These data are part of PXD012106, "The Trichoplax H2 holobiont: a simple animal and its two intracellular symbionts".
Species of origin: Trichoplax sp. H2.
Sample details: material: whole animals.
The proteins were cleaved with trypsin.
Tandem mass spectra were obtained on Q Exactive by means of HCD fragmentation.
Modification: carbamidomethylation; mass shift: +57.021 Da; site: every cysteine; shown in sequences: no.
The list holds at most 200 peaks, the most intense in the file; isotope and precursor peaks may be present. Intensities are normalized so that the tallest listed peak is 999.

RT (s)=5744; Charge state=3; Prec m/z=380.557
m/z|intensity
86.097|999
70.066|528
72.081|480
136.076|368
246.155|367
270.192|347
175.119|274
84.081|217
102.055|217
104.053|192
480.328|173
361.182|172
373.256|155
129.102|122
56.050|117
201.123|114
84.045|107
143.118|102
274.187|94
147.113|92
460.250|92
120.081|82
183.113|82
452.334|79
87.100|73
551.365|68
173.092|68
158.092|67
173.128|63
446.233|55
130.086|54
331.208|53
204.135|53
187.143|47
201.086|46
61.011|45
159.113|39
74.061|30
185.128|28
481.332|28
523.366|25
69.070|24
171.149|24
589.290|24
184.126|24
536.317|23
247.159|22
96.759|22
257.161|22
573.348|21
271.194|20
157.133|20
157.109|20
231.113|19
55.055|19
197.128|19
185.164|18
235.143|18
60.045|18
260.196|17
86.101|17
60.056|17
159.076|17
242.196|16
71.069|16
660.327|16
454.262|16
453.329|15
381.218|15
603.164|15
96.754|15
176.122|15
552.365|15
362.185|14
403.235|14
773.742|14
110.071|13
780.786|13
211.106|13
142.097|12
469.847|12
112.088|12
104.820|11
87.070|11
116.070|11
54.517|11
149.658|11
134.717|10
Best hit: RIPLAEVDAR
Confidence: 0.99
Close rivals: none found
Theoretical neutral mass: 1138.6459 Da
Bond coverage: 8 of 9
From protein: Mitochondrial-processing peptidase subunit beta (TRIADDRAFT_63547, B3RIC4)
Measured neutral mass: 1138.649 Da
Order taken from the database: R1-I2
Annotation: 70.066 = immonium P | 71.069 = immonium P iso1 | 72.081 = immonium V | 84.045 = immonium E-H2O | 86.097 = immonium L/I | 87.100 = immonium L/I iso1 | 102.055 = immonium E | 112.088 = immonium R-NH3 | 157.109 = y1-H2O | 157.133 = internal LA-CO | 158.092 = y1-NH3 | 173.092 = internal AE-CO | 175.119 = y1 | 176.122 = y1 iso1 | 184.126 = b3 2+ | 185.128 = internal LA | 201.086 = internal AE | 242.196 = a2 | 246.155 = y2 | 247.159 = y2 iso1 | 270.192 = b2 | 271.194 = b2 iso1 | 361.182 = y3 | 362.185 = y3 iso1 | 452.334 = a4 | 460.250 = y4 | 480.328 = b4 | 481.332 = b4 iso1 | 523.366 = a5 | 551.365 = b5 | 552.365 = b5 iso1 | 589.290 = y5 | 660.327 = y6